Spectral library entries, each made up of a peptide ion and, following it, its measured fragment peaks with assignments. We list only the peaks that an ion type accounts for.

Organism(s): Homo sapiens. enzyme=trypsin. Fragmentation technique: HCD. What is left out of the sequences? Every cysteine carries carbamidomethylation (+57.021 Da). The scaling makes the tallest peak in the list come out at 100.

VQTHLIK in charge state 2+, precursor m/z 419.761
110.07 8 = imm H / 129.10 47 = y1-H2O / 130.09 36 = y1-NH3 / 147.11 43 = y1 / 211.11 32 = b2-NH3
228.13 31 = b2 / 239.11 37 = internal TH / 251.15 18 = internal HL / 260.20 12 = y2 / 334.19 7 = internal THL-H2O
352.20 82 = internal THL / 361.22 12 = y6-H2O++ / 361.71 7 = y6-NH3++ / 367.17 4 = internal QTH / 373.28 27 = y3
465.28 29 = internal THLI / 480.26 13 = internal QTHL / 510.34 16 = y4 / 551.33 6 = a5 / 579.32 19 = b5
611.39 100 = y5 / 692.40 5 = b6 / 721.43 5 = y6-H2O / 722.42 29 = y6-NH3 / 739.45 26 = y6
Probability correct: 99%

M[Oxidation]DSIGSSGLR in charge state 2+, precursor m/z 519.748
158.09 1 = y1-NH3 / 175.12 8 = y1 / 199.07 14 = b2-CH4SO / 235.07 2 = a2 / 245.06 6 = b2-H2O
263.07 45 = b2 / 286.10 6 = b3-CH4SO / 328.20 1 = y3-NH3 / 332.09 14 = b3-H2O / 345.22 5 = y3
350.10 14 = b3 / 432.26 8 = y4 / 445.18 3 = b4-H2O / 487.75 6 = precursor-CH4SO++ / 510.74 1 = precursor-H2O++
558.30 3 = y6-H2O / 576.31 100 = y6 / 689.39 36 = y7 / 758.42 6 = y8-H2O / 776.42 37 = y8
891.45 14 = y9
Probability correct: 99%

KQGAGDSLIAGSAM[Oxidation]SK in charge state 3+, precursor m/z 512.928
120.08 2 = b2-H2O++ / 129.07 7 = internal GA / 129.10 39 = y1-H2O / 130.09 3 = y1-NH3 / 147.11 9 = y1
157.13 7 = internal IA-CO / 185.13 8 = internal IA / 198.09 6 = internal AGS-H2O / 199.18 14 = internal LI-CO / 216.10 5 = internal AGS
216.13 3 = y2-H2O / 227.18 6 = internal LI / 234.14 9 = y2 / 240.13 2 = b2-NH3 / 257.16 3 = b2
322.65 2 = b7++ / 325.15 10 = y7-H2O++ / 379.19 2 = b8++ / 381.18 8 = y3 / 385.22 1 = b4
388.22 3 = y4-CH4SO / 390.70 2 = y8++ / 452.22 8 = y4 / 475.25 5 = y5-CH4SO / 532.27 35 = y6-CH4SO
539.25 16 = y5 / 557.26 7 = b6 / 578.26 5 = y6-H2O / 596.27 68 = y6 / 603.31 44 = y7-CH4SO
626.29 17 = b7-H2O / 644.30 30 = b7 / 649.30 2 = y7-H2O / 667.31 74 = y7 / 716.39 6 = y8-CH4SO
729.38 7 = a8 / 739.37 16 = b8-H2O / 757.38 100 = b8 / 780.39 13 = y8 / 842.47 2 = a9
870.47 15 = b9
Probability correct: 99%

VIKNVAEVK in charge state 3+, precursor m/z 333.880
129.10 100 = y1-H2O / 130.09 16 = y1-NH3 / 147.11 32 = y1 / 185.16 39 = a2 / 246.18 34 = y2
357.21 28 = y3-H2O / 394.24 27 = y7++ / 446.26 20 = y4 / 450.78 22 = y8++ / 455.30 7 = b4
545.33 9 = y5 / 659.37 51 = y6 / 787.46 6 = y7
Probability correct: 90%